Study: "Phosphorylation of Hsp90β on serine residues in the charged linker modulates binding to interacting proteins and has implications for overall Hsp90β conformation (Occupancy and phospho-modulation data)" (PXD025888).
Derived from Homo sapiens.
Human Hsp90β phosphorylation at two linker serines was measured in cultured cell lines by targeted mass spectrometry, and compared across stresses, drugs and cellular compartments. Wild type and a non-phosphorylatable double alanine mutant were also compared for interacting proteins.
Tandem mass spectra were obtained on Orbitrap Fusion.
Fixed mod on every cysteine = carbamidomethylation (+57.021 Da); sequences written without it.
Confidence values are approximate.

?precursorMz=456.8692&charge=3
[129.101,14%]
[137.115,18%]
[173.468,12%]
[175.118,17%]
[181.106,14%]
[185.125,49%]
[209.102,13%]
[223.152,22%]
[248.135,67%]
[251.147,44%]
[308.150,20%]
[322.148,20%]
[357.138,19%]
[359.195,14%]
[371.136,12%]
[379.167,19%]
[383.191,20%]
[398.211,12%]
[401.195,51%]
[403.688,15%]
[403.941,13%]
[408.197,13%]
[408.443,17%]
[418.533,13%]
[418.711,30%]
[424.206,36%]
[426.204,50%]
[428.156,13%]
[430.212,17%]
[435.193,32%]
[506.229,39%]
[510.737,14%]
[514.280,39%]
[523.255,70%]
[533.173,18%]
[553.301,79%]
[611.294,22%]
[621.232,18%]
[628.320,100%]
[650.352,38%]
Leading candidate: HLS[+79.9663]DAHNISER[+10.0083] (prob. 99%)
Calculated monoisotopic mass: 1367.5859 Da; Bonds covered: 7 of 10; Protein: Zinc finger protein 131 (ZNF131, P52739); Position in protein: 438-448; Taxon: Homo sapiens; Observed mass: 1367.586 Da
Fragment ions: y1 185.125, y3 401.195, y4 514.280, y5 628.320, y6++ 383.191, y7++ 418.711, b2 251.147, b4 533.173, b6++ 371.136, b7++ 428.156, y5-NH3 611.294, y9-H3PO4++ 510.737, b4-H3PO4 435.193, b5-H3PO4 506.229, b6-H3PO4++ 322.148, b7-H3PO4++ 379.167, a2 223.152, precursor-H3PO4+++ 424.206, AH-CO internal 181.106, AH internal 209.102